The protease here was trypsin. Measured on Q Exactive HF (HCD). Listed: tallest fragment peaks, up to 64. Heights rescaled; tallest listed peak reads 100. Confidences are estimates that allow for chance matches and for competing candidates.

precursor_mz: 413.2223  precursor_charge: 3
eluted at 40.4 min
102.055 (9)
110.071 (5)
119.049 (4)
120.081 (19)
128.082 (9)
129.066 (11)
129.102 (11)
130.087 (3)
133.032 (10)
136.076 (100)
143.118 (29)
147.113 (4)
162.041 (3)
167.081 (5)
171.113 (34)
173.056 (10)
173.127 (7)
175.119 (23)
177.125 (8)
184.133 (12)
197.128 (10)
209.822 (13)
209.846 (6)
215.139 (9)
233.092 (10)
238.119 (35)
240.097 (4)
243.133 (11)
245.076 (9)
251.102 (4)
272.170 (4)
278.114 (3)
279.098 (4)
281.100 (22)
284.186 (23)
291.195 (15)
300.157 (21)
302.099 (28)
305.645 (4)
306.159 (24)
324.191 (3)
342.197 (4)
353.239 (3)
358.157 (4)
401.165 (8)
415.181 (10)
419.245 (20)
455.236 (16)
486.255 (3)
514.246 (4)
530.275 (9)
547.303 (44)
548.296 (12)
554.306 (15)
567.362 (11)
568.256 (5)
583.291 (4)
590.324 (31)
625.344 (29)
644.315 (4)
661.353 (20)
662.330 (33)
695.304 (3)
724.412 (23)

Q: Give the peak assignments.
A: {"y1 +K": 147.113, "y4 +NGH": 455.236, "y5 +V": 554.306, "y6 +A": 625.344, "y7 +V": 724.412, "y8++ +I": 419.245, "b4": 401.165, "b5 +I": 514.246, "y1-NH3": 130.087, "a2": 129.102, "a5": 486.255, "E immonium": 102.055, "H immonium": 110.071}

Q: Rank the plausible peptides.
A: VGDEIVAVNGHK - very high

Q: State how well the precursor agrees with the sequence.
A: Since the calculated m/z is 413.2227, the error works out to -1.0 ppm.

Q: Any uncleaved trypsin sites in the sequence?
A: Missed sites: 0.

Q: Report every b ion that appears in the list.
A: b4 and b5.